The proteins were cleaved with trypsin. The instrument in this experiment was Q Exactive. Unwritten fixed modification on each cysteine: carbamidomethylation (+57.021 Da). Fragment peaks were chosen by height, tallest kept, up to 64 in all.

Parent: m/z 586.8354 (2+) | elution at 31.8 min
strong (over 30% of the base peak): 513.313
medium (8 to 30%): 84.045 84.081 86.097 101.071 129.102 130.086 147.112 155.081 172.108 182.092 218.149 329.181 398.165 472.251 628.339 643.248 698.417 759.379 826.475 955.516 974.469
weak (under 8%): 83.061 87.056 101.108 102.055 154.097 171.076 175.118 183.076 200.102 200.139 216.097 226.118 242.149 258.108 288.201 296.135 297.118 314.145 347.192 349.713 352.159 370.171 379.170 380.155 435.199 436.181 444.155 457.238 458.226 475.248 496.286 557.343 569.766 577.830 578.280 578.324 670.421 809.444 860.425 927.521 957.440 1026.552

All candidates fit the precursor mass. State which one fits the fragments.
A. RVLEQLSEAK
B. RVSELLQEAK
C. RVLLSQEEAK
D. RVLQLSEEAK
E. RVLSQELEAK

Select B (RVSELLQEAK).

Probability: 99%
Assignments: y1 (147.112) | y2 (218.149) | y3 (347.192) | y4 (475.248) | b4 (472.251) | b6 (698.417) | b6²⁺ (349.713) | b7 (826.475) | b8 (955.516) | b9 (1026.552) | y1-H2O (129.102) | y1-NH3 (130.086) | y2-H2O (200.139) | y3-H2O (329.181) | y4-H2O (457.238) | y4-NH3 (458.226) | b7-NH3 (809.444) | a6 (670.421) | a8 (927.521) | parent-H2O²⁺ (577.830) | parent-NH3²⁺ (578.324) | immonium E-H2O (84.045) | immonium K-NH3 (84.081) | immonium L/I (86.097) | immonium Q (101.071) | immonium K (101.108) | immonium E (102.055)